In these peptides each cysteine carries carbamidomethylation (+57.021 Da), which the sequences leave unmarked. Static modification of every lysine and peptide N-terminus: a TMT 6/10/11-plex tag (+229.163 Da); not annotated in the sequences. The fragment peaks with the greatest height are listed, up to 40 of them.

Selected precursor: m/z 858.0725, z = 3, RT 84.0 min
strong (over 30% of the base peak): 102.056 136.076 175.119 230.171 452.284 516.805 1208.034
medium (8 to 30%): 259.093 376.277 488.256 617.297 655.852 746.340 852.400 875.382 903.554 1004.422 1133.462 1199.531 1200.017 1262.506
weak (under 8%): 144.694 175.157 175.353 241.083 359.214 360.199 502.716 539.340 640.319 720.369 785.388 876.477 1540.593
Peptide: EEEEEEEEYDEGSNLKR, near certain
Elemental formula: C101[13C]8H168N24[15N]2O45 | Error: +3.5 ppm | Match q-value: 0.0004 | From protein: Malectin (Mlec, Q6ZQI3) | Residues: 230-246 | Taxon: Mus musculus | Precursor neutral mass: 2571.196 Da
Peak assignments: immonium E at 102.056 | immonium Y at 136.076 | y1 at 175.119 | whole tag at 230.171 | int EE-H2O at 241.083 | int EE at 259.093 | b1 at 359.214 | y6^2 at 452.284 | b2 at 488.256 | y7^2 at 516.805 | b3 at 617.297 | y9^2 at 655.852 | y10^2 at 720.369 | b4 at 746.340 | precursor-NH3^3 at 852.400 | b5 at 875.382 | y6 at 903.554 | b6 at 1004.422 | b7 at 1133.462 | b16^2 at 1199.531 | b8 at 1262.506 | b10 at 1540.593

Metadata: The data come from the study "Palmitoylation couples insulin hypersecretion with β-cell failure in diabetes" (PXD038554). The sample analysed here came from Mus musculus. Islet lysates blocked with MMTS, palmitoylated proteins captured on thiopropyl-sepharose with hydroxylamine cleavage (acyl-RAC), trypsin digested, TMT10plex labelled, nano-LC-MS/MS on Q Exactive HF. Sample conditions: material: pancreatic islets; extract: acyl-RAC palmitoylated protein enrichment. The digest was prepared with trypsin. Mass spectrometer: Q Exactive HF.